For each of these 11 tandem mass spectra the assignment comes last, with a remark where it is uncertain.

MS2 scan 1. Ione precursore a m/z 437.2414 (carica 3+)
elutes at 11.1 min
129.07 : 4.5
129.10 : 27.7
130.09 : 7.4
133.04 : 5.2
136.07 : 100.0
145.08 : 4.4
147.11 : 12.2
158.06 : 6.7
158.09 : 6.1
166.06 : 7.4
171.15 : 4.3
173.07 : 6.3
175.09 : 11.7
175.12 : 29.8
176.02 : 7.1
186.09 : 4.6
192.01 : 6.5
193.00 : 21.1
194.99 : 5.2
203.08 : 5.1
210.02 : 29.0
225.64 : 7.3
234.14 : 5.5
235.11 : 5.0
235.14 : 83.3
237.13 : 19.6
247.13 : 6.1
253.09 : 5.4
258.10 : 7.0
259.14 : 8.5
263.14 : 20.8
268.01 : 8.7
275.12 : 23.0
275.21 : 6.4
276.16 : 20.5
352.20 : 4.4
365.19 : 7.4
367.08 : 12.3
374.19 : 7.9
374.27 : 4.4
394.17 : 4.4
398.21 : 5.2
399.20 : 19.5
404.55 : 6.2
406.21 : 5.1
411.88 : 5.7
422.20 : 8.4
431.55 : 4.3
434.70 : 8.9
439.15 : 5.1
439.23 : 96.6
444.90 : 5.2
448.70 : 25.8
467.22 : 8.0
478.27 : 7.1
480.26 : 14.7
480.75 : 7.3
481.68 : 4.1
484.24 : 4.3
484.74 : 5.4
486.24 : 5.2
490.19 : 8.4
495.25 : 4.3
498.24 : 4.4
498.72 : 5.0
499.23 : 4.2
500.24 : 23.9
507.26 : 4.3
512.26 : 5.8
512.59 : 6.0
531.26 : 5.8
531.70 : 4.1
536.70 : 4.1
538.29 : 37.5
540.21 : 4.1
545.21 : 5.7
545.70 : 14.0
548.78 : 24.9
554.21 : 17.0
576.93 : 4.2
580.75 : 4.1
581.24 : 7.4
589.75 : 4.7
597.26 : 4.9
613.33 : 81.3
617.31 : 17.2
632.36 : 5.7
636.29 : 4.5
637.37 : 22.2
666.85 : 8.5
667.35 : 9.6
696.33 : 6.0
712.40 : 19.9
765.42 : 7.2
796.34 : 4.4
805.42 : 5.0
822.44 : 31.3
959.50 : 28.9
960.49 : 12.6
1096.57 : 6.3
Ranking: {"VHQLAEEEVKK": 0.65}
Measured neutral mass: 1308.702 Da
Interpreted peaks: 147.11 is y1, 275.21 is y2, 374.27 is y3, 632.36 is y5, 237.13 is b2, 365.19 is b3, 129.10 is y1-H2O, 130.09 is y1-NH3

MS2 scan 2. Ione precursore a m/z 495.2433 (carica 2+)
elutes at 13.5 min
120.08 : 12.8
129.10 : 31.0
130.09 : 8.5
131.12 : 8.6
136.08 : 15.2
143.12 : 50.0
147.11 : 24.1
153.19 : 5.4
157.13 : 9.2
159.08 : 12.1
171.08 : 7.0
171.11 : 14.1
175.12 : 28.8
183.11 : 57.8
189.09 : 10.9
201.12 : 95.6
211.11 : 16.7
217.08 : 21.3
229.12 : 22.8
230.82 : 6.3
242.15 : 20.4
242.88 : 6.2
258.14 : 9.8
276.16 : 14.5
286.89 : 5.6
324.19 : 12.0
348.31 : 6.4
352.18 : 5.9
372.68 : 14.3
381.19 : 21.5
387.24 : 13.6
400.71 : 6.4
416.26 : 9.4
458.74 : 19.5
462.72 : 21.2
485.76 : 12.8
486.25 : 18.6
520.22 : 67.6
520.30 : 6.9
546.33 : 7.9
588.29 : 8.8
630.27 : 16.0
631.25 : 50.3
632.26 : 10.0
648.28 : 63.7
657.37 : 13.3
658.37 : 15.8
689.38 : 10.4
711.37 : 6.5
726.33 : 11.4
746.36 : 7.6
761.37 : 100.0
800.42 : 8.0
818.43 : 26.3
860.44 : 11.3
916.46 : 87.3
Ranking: {"EVLQDEEK": 0.95}
PTMs: none | Molecular formula: C41H68N10O18 | Precursor mass error: +0.7 ppm | Share of listed intensity explained: 50% | Measured neutral mass: 988.472 Da
Interpreted peaks: 147.11 is y1, 276.16 is y2, 520.22 is y4, 648.28 is y5, 761.37 is y6, 381.19 is y6++, 860.44 is y7, 229.12 is b2, 129.10 is y1-H2O, 130.09 is y1-NH3, 258.14 is y2-H2O, 630.27 is y5-H2O, 631.25 is y5-NH3, 372.68 is y6-NH3++, 211.11 is b2-H2O, 324.19 is b3-H2O, 201.12 is a2, 242.15 is int(LQ)

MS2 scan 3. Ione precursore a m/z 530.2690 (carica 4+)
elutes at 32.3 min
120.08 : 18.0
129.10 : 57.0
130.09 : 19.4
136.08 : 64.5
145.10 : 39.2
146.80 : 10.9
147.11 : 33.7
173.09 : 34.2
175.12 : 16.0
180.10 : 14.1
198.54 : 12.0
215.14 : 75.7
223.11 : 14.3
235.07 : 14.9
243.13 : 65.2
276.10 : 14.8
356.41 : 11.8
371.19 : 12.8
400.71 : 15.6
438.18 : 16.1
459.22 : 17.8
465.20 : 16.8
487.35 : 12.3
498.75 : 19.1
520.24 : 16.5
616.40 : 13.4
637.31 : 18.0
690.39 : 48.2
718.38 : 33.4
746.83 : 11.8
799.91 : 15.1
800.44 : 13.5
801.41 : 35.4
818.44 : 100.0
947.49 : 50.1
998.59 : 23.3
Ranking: {"TALM[Oxidation]SYADNHPDAVEVLKK": 0.90}
PTMs: oxidation on M4 | Molecular formula: C92H148N24O31S | Precursor mass error: +0.3 ppm | Share of listed intensity explained: 35% | Measured neutral mass: 2117.047 Da
Interpreted peaks: 147.11 is y1, 616.40 is y5, 998.59 is y9, 718.38 is y13++, 799.91 is y14++, 173.09 is b2, 520.24 is b5, 129.10 is y1-H2O, 130.09 is y1-NH3, 145.10 is a2, 136.08 is imm Y

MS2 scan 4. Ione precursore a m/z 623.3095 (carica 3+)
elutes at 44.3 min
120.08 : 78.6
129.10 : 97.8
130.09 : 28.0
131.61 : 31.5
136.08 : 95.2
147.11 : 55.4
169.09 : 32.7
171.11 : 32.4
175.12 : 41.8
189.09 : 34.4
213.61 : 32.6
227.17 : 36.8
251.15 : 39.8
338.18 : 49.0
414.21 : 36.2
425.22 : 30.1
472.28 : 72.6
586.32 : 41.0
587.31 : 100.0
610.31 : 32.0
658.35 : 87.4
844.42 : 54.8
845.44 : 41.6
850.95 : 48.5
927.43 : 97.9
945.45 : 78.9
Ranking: {"KLYM[Oxidation]NFGGPWADSPIR": 0.90}
PTMs: oxidation on M4 | Molecular formula: C86H126N22O23S | Precursor mass error: -1.1 ppm | Share of listed intensity explained: 47% | Measured neutral mass: 1866.907 Da
Interpreted peaks: 175.12 is y1, 472.28 is y4, 587.31 is y5, 658.35 is y6, 844.42 is y7, 927.43 is b8, 414.21 is y7-NH3++, 120.08 is imm F, 136.08 is imm Y

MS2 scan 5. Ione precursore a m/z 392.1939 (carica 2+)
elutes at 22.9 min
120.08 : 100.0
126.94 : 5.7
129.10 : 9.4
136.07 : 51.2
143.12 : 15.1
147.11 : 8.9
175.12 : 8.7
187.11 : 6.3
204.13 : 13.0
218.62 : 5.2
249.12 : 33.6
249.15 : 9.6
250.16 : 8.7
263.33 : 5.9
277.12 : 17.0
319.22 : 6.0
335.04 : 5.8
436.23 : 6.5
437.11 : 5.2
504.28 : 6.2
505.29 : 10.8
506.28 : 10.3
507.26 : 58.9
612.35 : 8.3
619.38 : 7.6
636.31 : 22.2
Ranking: none found
Measured neutral mass: 782.373 Da

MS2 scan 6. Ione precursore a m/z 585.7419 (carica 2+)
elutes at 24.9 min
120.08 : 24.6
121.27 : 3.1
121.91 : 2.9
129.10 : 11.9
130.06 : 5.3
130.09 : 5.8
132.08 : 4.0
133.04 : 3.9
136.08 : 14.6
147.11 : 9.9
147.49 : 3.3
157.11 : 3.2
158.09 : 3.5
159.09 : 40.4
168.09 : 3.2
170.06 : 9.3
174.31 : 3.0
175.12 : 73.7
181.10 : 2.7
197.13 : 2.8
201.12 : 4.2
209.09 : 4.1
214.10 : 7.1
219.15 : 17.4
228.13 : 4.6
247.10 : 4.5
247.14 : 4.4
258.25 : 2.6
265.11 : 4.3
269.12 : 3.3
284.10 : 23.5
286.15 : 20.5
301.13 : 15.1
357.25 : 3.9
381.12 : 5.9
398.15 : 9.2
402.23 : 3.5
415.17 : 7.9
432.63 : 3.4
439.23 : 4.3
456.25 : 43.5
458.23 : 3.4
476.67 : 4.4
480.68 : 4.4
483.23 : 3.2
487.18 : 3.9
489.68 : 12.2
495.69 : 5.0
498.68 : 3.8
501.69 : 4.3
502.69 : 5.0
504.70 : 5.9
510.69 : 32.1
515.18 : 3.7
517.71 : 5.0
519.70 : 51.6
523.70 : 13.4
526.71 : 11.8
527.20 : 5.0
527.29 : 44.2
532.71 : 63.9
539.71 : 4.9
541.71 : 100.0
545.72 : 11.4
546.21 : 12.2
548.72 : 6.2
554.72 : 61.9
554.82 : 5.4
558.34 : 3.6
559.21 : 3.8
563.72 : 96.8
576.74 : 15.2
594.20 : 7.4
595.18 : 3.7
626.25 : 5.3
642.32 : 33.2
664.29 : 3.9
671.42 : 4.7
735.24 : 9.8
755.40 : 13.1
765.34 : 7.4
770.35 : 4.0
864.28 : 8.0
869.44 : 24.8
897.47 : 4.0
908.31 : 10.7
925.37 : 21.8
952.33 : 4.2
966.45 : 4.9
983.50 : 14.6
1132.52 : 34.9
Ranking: not identified
Measured neutral mass: 1169.469 Da

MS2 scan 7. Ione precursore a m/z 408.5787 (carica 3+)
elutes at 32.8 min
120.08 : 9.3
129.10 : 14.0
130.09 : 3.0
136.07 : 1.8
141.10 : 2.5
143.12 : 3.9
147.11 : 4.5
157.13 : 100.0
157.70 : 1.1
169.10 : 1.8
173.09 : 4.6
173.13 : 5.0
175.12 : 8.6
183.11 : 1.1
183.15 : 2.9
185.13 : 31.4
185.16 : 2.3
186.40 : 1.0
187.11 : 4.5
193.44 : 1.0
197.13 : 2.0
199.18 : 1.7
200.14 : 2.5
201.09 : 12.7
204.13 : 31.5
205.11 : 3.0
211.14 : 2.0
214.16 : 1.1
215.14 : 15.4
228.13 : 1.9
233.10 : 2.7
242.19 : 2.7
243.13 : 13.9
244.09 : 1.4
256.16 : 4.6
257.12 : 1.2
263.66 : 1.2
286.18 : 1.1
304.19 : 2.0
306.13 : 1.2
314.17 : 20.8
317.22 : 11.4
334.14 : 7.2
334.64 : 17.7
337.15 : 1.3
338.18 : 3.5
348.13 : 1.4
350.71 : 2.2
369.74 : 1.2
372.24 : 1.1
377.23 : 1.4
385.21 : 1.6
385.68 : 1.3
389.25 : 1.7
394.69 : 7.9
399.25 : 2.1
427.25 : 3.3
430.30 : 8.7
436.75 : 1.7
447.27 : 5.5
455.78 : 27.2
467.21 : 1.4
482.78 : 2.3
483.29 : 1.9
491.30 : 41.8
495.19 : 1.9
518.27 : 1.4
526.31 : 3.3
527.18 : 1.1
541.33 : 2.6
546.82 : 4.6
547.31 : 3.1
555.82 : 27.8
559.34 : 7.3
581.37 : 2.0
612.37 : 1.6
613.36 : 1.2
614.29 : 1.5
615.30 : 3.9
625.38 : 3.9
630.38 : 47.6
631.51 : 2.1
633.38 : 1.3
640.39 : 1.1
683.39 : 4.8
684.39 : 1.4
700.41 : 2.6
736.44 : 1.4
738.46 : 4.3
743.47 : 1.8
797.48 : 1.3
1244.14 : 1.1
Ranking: {"IEAPIANALRR": 0.75}
Measured neutral mass: 1222.714 Da
Interpreted peaks: 175.12 is y1, 700.41 is y6, 350.71 is y6++, 455.78 is y8++, 304.19 is y8+++, 491.30 is y9++, 555.82 is y10++, 243.13 is b2, 314.17 is b3, 683.39 is y6-NH3, 447.27 is y8-NH3++, 482.78 is y9-NH3++, 546.82 is y10-H2O++, 215.14 is a2, 286.18 is a3

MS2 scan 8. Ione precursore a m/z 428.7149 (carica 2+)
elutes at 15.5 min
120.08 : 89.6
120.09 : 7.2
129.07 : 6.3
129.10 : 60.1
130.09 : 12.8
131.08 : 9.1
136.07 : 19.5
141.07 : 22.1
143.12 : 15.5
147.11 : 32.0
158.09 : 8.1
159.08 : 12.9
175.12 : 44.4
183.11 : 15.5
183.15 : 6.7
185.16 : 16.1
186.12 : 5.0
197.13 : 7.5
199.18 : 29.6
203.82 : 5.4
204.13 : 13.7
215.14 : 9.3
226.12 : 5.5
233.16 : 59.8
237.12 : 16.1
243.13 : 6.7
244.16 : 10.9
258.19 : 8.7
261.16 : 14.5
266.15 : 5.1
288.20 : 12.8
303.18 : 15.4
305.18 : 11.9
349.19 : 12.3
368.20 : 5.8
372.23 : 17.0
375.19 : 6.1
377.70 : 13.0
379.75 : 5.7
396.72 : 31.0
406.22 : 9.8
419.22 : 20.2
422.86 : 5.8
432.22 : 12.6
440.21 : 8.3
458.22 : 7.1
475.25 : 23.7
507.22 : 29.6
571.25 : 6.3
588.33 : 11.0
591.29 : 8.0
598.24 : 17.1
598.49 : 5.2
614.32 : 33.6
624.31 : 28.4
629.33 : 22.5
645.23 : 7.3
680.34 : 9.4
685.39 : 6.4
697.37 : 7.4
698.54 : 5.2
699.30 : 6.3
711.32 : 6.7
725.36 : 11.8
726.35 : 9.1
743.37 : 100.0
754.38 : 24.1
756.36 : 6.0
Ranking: no reliable match
Measured neutral mass: 855.415 Da

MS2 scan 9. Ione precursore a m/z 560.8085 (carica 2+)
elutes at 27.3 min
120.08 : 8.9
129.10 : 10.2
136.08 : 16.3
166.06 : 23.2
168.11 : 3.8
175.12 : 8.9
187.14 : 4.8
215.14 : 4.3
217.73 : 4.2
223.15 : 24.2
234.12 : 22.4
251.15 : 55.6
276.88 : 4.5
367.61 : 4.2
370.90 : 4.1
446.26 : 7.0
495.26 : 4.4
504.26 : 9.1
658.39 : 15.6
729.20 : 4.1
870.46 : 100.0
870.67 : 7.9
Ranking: {"LHPDIQLER": 0.90}
PTMs: none | Molecular formula: C49H81N15O15 | Precursor mass error: -1.1 ppm | Share of listed intensity explained: 63% | Measured neutral mass: 1119.602 Da
Interpreted peaks: 175.12 is y1, 658.39 is y5, 870.46 is y7, 504.26 is y8++, 251.15 is b2, 495.26 is y8-H2O++, 223.15 is a2

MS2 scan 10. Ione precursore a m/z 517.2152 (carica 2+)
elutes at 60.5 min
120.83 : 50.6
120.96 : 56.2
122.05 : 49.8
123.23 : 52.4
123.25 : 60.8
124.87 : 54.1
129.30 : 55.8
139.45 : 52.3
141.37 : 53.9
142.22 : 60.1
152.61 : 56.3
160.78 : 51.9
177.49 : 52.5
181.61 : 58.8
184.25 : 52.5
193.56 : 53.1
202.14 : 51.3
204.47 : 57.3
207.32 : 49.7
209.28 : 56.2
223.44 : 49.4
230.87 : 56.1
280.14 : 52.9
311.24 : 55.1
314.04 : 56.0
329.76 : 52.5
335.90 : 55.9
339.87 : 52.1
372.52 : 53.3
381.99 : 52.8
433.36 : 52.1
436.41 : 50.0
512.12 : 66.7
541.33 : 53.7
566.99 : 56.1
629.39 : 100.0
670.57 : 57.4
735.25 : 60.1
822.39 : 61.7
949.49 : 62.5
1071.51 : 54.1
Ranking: no confident match
Measured neutral mass: 1032.416 Da

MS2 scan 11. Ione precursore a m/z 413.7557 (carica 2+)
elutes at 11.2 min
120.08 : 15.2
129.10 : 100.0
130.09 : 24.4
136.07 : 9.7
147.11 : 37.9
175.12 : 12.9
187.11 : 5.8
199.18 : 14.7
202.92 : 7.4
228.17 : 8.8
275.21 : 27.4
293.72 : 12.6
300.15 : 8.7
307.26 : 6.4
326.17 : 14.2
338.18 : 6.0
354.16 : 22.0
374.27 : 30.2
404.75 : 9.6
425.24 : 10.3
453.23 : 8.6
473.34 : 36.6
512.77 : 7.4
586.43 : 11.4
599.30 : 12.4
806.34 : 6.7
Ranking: {"[Gln->pyro-Glu]-QLEVVKK": 0.80}
Measured neutral mass: 825.497 Da
Interpreted peaks: 147.11 is y1, 275.21 is y2, 374.27 is y3, 473.34 is y4, 354.16 is b3, 453.23 is b4, 129.10 is y1-H2O, 130.09 is y1-NH3, 326.17 is a3, 425.24 is a4, 404.75 is prec-H2O++, 228.17 is int(VK)

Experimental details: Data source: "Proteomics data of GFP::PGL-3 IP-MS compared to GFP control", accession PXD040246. The sample was sourced from Caenorhabditis elegans. Sample conditions: material: embryos; treatment: heat stress (26 °C); extract: GFP-Trap immunoprecipitation. Protein digestion was performed with trypsin. Setup: Orbitrap Exploris 480, HCD.